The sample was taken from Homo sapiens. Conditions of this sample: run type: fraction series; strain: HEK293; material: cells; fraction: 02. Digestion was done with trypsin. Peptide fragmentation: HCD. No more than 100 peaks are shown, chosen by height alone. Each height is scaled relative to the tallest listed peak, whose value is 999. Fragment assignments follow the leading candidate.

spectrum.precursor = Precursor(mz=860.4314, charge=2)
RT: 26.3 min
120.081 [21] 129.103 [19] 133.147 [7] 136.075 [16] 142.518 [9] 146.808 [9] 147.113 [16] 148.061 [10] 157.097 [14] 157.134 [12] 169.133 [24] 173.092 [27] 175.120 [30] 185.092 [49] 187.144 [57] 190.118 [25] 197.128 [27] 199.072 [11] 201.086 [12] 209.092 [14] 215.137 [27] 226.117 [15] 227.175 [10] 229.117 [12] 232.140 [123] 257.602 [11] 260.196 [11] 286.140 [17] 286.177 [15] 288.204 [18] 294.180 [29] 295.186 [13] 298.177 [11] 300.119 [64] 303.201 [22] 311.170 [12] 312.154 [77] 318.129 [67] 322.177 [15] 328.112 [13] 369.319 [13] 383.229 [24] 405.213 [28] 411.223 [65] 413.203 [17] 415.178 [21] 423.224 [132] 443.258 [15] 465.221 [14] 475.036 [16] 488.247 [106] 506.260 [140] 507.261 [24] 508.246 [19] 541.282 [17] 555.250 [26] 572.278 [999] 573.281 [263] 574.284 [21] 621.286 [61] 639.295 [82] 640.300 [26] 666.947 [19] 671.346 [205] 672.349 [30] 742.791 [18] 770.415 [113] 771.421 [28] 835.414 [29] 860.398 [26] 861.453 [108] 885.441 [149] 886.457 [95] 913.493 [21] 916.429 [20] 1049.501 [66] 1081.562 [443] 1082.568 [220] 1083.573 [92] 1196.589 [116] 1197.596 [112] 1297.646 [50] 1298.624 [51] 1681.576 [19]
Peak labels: y1 (175.120), y2 (232.140), y5 (572.278), y6 (671.346), y7 (770.415), y8 (885.441), y10 (1081.562), y10++ (541.282), y11 (1196.589), y12 (1297.646), b2 (209.092), b3 (322.177), b4 (423.224), b6 (639.295), b8 (835.414), b10 (1049.501), y5-NH3 (555.250), b4-H2O (405.213), b5-H2O (506.260), b6-H2O (621.286), a3 (294.180), int PV-CO (169.133), int LT-CO (187.144), int PV (197.128), int LT (215.137), int PQ (226.117), int TTD-H2O (300.119), int DPV (312.154), int TTD (318.129), int PVDV (411.223), int TDPV (413.203), a3 isotope (295.186), b5-H2O isotope (507.261), y5 isotope (573.281), y5 2nd isotope (574.284), b6 isotope (640.300), y6 isotope (672.349), y7 isotope (771.421), y10 isotope (1082.568), y10 2nd isotope (1083.573), y11 isotope (1197.596)
Interpretation: [Gln->pyro-Glu]-QPLTTDPVDVVPQDGR - 99%
Molecular formula: C74H118N20O27
Share of listed intensity explained: 80%
Bonds covered: 11 of 15
From protein: MYND-type zinc finger-containing chromatin reader ZMYND8 (ZMYND8, Q9ULU4)
Residues: 71-86
Order not shown by the fragments: Q1-P2, P7-V8, P12-D14